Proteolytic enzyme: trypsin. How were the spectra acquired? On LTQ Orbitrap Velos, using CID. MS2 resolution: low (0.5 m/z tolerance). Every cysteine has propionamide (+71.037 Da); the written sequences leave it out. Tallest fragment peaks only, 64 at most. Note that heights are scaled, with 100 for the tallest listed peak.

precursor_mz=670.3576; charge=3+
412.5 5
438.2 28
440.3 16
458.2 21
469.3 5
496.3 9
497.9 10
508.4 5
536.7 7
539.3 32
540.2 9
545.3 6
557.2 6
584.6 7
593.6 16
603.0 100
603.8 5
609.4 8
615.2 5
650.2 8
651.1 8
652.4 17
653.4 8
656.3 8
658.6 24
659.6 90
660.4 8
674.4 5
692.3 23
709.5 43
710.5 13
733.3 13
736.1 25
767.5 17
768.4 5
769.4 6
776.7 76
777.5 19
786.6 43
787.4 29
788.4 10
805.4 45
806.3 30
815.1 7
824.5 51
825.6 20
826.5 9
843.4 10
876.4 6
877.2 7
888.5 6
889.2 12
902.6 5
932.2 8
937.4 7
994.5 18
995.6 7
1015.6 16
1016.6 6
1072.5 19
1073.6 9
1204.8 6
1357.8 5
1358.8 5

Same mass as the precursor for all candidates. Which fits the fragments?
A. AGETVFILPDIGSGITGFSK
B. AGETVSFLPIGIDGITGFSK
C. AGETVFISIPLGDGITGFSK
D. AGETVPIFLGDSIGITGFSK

B, sequence AGETVSFLPIGIDGITGFSK. The number of matched b and y ions is 9 for A, 24 for B, 17 for C and 10 for D.

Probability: 99%
Fragment assignments: 438.2 = y4, 440.3 = b5-18, 458.2 = b5, 469.3 = y9^2, 497.9 = y10^2, 508.4 = b10^2, 539.3 = y5, 540.2 = y5 M+1, 545.3 = b6, 593.6 = b12^2, 603.0 = y12^2, 652.4 = y6, 653.4 = y6 M+1, 659.6 = y13^2, 692.3 = b7, 709.5 = y7, 710.5 = y7 M+1, 733.3 = y14^2, 736.1 = b15^2, 767.5 = y15-18^2, 776.7 = y15^2, 786.6 = b16^2, 805.4 = b8, 806.3 = b8 M+1, 815.1 = b17^2, 824.5 = y8, 825.6 = y8 M+1, 876.4 = y17^2, 888.5 = b18^2, 902.6 = b9, 932.2 = b19^2 or y18-18^2, 937.4 = y9, 994.5 = y10, 995.6 = y10 M+1, 1015.6 = b10, 1016.6 = b10 M+1, 1072.5 = b11, 1073.6 = b11 M+1, 1204.8 = y12, 1357.8 = b14, 1358.8 = b14 M+1